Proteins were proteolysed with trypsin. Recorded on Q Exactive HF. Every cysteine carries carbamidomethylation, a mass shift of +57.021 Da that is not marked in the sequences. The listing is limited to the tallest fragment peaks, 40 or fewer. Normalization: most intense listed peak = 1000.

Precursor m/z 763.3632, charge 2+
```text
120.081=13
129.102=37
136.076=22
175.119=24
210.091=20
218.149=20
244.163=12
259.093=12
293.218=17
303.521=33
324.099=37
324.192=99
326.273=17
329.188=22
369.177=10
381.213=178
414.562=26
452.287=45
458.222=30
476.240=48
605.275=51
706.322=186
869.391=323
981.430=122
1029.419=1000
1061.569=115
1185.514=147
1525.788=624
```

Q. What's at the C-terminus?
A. Lysine (K).

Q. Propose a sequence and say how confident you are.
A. QLVGVCYTEEEAK (confident)

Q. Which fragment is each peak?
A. 218.149 (y2) | 476.240 (y4) | 605.275 (y5) | 706.322 (y6) | 869.391 (y7) | 1029.419 (y8) | 1185.514 (y10) | 129.102 (y1-18) | 329.188 (y3-18) | 458.222 (y4-18) | 324.192 (b3-17) | 381.213 (b4-17) | 259.093 (EE internal) | 324.099 (CY internal) | 136.076 (imm Y)

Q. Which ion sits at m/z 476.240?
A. The peak at m/z 476.240 comes from y4, that is, the last 4 residues (EEAK), charge 1+.

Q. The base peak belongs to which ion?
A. The peak at m/z 1029.419 is y8: the last 8 residues (CYTEEEAK), charge 1+.